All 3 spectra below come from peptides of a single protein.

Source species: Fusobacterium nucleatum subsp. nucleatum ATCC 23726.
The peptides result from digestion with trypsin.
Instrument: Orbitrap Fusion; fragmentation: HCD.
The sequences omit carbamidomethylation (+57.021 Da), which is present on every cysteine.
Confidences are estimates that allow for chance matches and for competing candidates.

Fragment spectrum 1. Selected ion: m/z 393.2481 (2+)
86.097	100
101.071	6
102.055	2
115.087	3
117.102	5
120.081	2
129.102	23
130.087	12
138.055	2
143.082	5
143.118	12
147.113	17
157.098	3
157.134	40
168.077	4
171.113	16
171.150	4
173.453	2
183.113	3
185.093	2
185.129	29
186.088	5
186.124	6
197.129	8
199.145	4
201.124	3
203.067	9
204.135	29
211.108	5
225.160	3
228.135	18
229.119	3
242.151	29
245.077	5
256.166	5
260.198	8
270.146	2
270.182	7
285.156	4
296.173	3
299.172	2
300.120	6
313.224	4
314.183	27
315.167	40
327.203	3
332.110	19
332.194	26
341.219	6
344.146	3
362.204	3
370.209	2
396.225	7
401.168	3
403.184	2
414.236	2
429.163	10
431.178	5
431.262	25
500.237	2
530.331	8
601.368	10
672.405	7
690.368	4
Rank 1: IAAVVQGK
Assignment confidence: very strong
Fragment ions: 86.097 (imm L/I); 157.134 (a(2)); 315.167 (y(3)-NH3); 242.151 (AAV internal); 204.135 (y(2)); 185.129 (b(2)); 314.183 (y(3)-H2O); 332.194 (y(3)); 431.262 (y(4)); 129.102 (y(1)-H2O); 228.135 (VQ internal); 147.113 (y(1)); 171.113 (AV internal); 143.118 (AV-CO internal); 130.087 (y(1)-NH3); 601.368 (y(6)); 530.331 (y(5)); 672.405 (y(7)); 270.182 (AVV internal); 186.124 (y(2)-H2O); 101.071 (imm Q); 341.219 (AAVV internal); 186.088 (QG internal); 143.082 (AA internal); 256.166 (b(3)); 171.150 (VV-CO internal); 199.145 (VV internal); 285.156 (VQG internal); 327.203 (VVQ internal); 115.087 (AA-CO internal); 414.236 (y(4)-NH3)

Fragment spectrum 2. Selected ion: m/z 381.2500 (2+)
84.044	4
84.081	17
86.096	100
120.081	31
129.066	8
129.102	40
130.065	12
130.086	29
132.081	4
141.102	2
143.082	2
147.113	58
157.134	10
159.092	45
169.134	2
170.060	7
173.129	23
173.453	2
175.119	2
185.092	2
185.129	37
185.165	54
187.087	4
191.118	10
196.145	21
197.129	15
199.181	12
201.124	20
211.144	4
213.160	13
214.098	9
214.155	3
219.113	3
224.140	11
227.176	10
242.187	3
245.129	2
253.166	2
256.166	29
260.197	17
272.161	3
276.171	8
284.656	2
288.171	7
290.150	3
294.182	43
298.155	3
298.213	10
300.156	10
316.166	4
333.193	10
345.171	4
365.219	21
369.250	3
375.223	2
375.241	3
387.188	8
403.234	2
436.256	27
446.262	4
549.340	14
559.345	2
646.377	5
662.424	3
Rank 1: VLIAAFK
Assignment confidence: very strong
Fragment ions: 86.096 (imm L/I); 147.113 (y(1)); 185.165 (a(2)); 294.182 (y(2)); 129.102 (y(1)-H2O); 185.129 (IA internal); 120.081 (imm F); 130.086 (y(1)-NH3); 256.166 (IAA internal); 436.256 (y(4)); 365.219 (y(3)); 84.081 (imm K-NH3); 549.340 (y(5)); 213.160 (b(2)); 199.181 (LI-CO internal); 298.213 (LIA internal); 227.176 (LI internal); 191.118 (AF-CO internal); 157.134 (IA-CO internal); 276.171 (y(2)-H2O); 662.424 (y(6)); 219.113 (AF internal); 290.150 (AAF internal); 369.250 (LIAA internal); 143.082 (AA internal); 403.234 (IAAF internal)

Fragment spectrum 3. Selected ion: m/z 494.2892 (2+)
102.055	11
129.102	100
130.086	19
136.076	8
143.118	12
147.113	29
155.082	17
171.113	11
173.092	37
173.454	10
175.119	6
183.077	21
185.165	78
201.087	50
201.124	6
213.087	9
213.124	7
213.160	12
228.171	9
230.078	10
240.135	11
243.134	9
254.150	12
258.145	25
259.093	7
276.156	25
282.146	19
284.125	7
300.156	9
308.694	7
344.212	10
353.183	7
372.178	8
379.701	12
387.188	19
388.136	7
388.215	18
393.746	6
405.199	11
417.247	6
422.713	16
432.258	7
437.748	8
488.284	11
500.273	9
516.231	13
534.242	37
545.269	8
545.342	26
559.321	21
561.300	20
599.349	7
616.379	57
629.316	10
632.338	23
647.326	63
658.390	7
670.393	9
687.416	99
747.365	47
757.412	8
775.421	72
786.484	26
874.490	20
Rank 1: IVKIEEEK
Assignment confidence: very strong
Fragment ions: 129.102 (y(1)-H2O); 185.165 (a(2)); 775.421 (y(6)); 647.326 (y(5)); 534.242 (y(4)); 147.113 (y(1)); 276.156 (y(2)); 258.145 (y(2)-H2O); 874.490 (y(7)); 130.086 (y(1)-NH3); 387.188 (y(3)-H2O); 388.215 (y(6) 2+); 516.231 (y(4)-H2O); 213.160 (b(2)); 379.701 (y(6)-NH3 2+); 102.055 (imm E); 405.199 (y(3)); 629.316 (y(5)-H2O); 500.273 (KIEE internal); 372.178 (IEE internal); 437.748 (y(7) 2+); 757.412 (y(6)-H2O); 388.136 (EEE internal)
Further peaks fit a co-eluting peptide: EAVAALREK, 2+, precursor 493.79. Ions: 201.087 (b(2)); 300.156 (b(3)); 432.258 (y(3)); 545.342 (y(4)); 616.379 (y(5)); 687.416 (y(6)); 786.484 (y(7))

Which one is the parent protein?
Alanine--tRNA ligase (alaS, Q8RFJ8).

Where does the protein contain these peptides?
IAAVVQGK (231-238), IVKIEEEK (350-357), VLIAAFK (765-771).

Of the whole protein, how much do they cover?
They cover 3% of the protein, 23 of its 867 residues.